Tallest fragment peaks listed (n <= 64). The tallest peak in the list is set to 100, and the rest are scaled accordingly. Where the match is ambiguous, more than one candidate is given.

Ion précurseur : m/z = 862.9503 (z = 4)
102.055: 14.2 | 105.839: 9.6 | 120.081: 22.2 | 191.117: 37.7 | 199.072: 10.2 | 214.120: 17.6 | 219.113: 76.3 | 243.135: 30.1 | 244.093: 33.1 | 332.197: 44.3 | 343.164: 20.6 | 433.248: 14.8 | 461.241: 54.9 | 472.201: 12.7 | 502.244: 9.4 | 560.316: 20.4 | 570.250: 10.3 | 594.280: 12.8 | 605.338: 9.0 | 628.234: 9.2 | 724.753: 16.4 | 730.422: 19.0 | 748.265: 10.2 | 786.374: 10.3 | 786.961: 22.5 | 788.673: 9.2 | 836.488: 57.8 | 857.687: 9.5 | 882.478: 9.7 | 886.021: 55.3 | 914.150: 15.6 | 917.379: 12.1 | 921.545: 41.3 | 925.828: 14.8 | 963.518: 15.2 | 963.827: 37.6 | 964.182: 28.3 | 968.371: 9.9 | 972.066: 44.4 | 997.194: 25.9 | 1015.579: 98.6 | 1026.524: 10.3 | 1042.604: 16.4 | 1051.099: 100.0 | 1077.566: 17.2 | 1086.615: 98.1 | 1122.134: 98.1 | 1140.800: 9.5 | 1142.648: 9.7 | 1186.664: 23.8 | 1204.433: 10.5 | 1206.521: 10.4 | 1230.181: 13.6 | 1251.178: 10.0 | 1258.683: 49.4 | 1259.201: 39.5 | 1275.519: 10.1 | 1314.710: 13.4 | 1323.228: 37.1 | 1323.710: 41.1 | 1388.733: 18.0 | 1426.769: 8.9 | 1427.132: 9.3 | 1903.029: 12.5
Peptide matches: {"AFLEVNEEGSEAAASTAVVIAGRSLNPNRVTFK via the M+1 peak": 0.65, "AFLEVN[Deamidated]EEGSEAAASTAVVIAGRSLNPNRVTFK": 0.25}
Protein: Antithrombin-III (SERPINC1, P01008)
Location: 403-435
Explained peaks (best match):
* 102.055 = imm(E)
* 120.081 = imm(F)
* 191.117 = a2
* 214.120 = internal VN
* 219.113 = b2
* 243.135 = internal LE
* 244.093 = internal NE
* 332.197 = b3
* 343.164 = internal EVN
* 433.248 = a4
* 461.241 = b4
* 560.316 = b5
* 724.753 = y21^3
* 730.422 = y13^2
* 786.374 = b7-NH3
* 786.961 = y14^2
* 836.488 = y15^2
* 882.478 = y26^3
* 886.021 = y16^2
* 921.545 = y17^2
* 963.518 = y28^3
* 972.066 = y18^2
* 1015.579 = y19^2
* 1042.604 = y20-NH3^2
* 1051.099 = y20^2
* 1086.615 = y21^2
* 1122.134 = y22^2
* 1186.664 = y23^2
* 1230.181 = y24^2
* 1258.683 = y25^2
* 1314.710 = y11-NH3
* 1323.228 = y26^2

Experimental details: The origin of the sample is Homo sapiens. Digested with trypsin. Peptides were fragmented with HCD.